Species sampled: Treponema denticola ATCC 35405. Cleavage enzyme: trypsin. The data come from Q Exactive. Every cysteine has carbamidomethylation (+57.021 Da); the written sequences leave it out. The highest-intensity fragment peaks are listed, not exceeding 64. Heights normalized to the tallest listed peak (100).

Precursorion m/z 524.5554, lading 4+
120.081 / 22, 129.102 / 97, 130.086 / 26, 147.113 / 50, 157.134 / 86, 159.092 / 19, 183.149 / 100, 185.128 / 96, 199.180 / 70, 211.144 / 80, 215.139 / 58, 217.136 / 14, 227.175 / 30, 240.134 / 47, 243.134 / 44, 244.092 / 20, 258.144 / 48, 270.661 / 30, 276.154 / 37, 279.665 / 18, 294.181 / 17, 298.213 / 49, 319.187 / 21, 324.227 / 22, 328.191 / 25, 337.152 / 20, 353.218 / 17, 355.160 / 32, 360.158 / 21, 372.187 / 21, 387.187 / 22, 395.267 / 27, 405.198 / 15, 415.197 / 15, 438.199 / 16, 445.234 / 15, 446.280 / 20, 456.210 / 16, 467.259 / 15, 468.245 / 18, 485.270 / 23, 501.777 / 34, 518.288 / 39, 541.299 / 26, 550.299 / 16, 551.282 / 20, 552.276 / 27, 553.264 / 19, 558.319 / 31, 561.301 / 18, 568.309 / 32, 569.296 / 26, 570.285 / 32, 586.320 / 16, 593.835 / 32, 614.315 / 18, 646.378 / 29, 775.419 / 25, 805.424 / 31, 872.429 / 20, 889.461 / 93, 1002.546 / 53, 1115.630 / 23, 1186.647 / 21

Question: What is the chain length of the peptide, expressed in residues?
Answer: 18 residues.

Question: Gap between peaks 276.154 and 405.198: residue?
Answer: That is a gap of 129.044, so it matches glutamate (E) (residue mass 129.043).

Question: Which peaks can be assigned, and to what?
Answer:
mz,ion
147.113,y1
276.154,y2
405.198,y3
646.378,y5
775.419,y6
889.461,y7
445.234,y7^2+
1002.546,y8
501.777,y8^2+
1115.630,y9
558.319,y9^2+
593.835,y10^2+
372.187,b3
586.320,b5
129.102,y1-H2O
130.086,y1-NH3
258.144,y2-H2O
387.187,y3-H2O
872.429,y7-NH3
240.134,b2-NH3
120.081,b2-H2O^2+
355.160,b3-NH3
456.210,b4-NH3
568.309,b5-H2O
569.296,b5-NH3
298.213,internal LIA
324.227,internal LPL
395.267,internal PLIA
485.270,internal INEK

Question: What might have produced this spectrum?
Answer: QKDTLPLIALINEKLEEK (very likely)